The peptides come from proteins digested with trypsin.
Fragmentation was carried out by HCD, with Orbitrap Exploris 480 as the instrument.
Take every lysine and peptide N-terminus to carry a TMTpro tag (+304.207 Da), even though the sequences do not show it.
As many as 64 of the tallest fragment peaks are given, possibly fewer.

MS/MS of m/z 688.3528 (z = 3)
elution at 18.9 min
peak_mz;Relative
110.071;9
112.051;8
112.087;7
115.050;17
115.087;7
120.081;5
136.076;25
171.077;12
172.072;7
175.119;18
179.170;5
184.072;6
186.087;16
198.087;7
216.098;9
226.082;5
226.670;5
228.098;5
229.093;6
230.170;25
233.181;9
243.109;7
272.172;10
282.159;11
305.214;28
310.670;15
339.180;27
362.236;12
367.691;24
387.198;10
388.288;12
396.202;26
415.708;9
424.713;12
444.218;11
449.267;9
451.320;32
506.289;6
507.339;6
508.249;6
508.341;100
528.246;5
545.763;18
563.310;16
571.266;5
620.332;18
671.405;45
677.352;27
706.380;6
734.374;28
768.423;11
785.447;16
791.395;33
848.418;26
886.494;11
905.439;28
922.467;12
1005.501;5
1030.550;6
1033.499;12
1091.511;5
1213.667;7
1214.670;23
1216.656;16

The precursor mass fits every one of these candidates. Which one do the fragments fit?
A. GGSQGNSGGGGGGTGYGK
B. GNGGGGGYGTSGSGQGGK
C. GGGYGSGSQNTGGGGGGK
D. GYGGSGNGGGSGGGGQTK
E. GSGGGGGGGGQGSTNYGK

(E)
Matched b and y ions stand at 6 for A, 3 for B, 3 for C, 2 for D and 17 for E.

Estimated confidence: very high, 99%
Fragment ions: 115.050 is int GG | 136.076 is immonium Y | 172.072 is int GGG | 186.087 is int GQ | 198.087 is int TN-H2O | 216.098 is int TN | 229.093 is int GGGG | 243.109 is int GGQ | 305.214 is whole tag | 362.236 is b1 | 449.267 is b2 | 451.320 is y1 | 506.289 is b3 | 508.341 is y2 | 563.310 is b4 | 620.332 is b5 | 671.405 is y3 | 677.352 is b6 | 706.380 is a7 | 734.374 is b7 | 768.423 is y4-NH3 | 785.447 is y4 | 791.395 is b8 | 848.418 is b9 | 886.494 is y5 | 905.439 is b10 | 1005.501 is a11 | 1030.550 is y7 | 1033.499 is b11